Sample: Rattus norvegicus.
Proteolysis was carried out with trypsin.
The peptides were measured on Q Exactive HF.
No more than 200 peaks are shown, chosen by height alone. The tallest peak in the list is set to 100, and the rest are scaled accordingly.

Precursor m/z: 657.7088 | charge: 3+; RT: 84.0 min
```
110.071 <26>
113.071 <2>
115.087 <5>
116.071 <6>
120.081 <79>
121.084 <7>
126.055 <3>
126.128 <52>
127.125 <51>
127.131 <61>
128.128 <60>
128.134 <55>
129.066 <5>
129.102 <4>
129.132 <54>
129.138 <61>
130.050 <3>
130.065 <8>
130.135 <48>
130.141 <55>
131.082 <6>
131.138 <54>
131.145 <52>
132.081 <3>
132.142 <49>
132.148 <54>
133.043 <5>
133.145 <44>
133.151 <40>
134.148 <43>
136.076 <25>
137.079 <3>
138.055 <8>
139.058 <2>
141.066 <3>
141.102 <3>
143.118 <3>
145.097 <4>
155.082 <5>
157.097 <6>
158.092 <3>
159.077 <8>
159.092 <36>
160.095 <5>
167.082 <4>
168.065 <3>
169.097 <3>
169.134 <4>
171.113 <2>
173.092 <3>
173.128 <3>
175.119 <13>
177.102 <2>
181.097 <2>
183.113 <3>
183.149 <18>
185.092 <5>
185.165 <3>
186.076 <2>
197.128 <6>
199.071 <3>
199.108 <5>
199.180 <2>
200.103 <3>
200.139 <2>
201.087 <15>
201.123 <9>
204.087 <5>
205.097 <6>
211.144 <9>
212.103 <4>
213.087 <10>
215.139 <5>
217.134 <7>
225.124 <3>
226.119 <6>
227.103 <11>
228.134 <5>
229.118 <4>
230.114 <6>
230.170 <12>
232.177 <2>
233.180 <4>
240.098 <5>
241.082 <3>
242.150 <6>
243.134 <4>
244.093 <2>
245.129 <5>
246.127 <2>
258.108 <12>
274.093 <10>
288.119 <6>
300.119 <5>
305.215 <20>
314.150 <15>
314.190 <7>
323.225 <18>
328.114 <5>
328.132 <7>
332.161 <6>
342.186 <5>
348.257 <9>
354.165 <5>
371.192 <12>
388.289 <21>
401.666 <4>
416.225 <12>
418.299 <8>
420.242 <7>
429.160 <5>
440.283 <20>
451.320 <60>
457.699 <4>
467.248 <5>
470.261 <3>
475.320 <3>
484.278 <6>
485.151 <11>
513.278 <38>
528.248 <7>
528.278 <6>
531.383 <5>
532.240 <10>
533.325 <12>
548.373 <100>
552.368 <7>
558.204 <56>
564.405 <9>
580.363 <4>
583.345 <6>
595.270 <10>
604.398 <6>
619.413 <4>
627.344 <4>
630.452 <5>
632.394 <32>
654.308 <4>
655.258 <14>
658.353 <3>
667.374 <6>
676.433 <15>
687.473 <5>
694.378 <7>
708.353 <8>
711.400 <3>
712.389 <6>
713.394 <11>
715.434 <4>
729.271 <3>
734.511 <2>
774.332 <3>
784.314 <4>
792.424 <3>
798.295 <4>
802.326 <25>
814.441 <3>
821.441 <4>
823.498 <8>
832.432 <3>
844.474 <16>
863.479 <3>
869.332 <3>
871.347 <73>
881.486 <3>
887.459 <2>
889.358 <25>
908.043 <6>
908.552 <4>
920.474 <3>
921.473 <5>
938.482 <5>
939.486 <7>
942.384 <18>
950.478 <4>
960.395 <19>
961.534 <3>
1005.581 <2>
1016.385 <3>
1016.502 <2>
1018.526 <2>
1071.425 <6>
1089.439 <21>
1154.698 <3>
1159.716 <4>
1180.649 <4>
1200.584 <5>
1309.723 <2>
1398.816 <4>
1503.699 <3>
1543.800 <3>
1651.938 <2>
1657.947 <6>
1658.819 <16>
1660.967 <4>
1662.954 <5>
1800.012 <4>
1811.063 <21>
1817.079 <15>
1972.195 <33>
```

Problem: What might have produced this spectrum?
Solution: QEILVEPEPLFGAPK(+304.21)
Assignment confidence: confident, 99%

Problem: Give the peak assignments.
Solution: 451.32: y1 | 548.37: y2 | 619.41: y3 | 676.43: y4 | 823.50: y5 | 258.11: b2 | 371.19: b3 | 484.28: b4 | 583.35: b5 | 712.39: b6 | 938.48: b8 | 240.10: b2-18 | 241.08: b2-17 | 354.17: b3-17 | 467.25: b4-17 | 694.38: b6-18 | 920.47: b8-18 | 230.11: a2 | 226.12: internal GAP | 120.08: Imm-F | 305.22: cleaved tag | 126.13: reporter | 127.13: reporter | 127.13: reporter | 128.13: reporter | 128.13: reporter | 129.13: reporter | 129.14: reporter | 130.14: reporter | 130.14: reporter | 131.14: reporter | 131.15: reporter | 132.14: reporter | 132.15: reporter | 133.15: reporter | 133.15: reporter | 134.15: reporter | 121.08: Imm-F isotope

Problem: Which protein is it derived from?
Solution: UBX domain-containing protein 7 (Ubxn7, A6IRS3), residues 86 to 100; it is shared, with other genes numbering 1.

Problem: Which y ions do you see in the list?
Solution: y1, y2, y3, y4 and y5.

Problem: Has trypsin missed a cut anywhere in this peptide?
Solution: No site was missed.

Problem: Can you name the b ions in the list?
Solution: b2, b3, b4, b5, b6 and b8.